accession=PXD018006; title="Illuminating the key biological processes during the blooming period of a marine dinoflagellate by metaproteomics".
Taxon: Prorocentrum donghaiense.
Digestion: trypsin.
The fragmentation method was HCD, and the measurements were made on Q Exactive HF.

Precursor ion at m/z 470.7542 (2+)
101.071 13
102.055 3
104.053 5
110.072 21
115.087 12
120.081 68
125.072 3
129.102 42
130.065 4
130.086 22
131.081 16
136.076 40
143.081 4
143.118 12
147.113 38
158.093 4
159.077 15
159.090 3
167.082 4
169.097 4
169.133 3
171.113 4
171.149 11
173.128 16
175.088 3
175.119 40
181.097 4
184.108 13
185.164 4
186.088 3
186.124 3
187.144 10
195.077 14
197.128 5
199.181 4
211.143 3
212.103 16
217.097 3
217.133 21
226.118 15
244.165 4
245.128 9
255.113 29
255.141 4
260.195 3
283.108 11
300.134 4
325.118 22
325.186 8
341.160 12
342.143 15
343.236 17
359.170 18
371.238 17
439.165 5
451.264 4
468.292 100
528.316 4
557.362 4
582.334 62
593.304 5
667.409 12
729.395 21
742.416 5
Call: NPFNPPVR - 98%
Mods: none; Formula: C43H65N13O11; Calculated monoisotopic mass: 939.4926 Da; Share of listed intensity explained: 48%; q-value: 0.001; Order taken from the database: N1-P2, P6-V7
Fragment annotation: 468.29 y4, 120.08 imm(F), 582.33 y5, 175.12 y1, 217.13 internal-PF-CO, 729.40 y6, 359.17 b3, 371.24 y3, 212.10 b2, 342.14 b3-NH3, 195.08 b2-NH3, 184.11 a2, 341.16 b3-H2O, 245.13 internal-PF, 197.13 internal-PV, 158.09 y1-NH3, 451.26 y4-NH3, 169.13 internal-PV-CO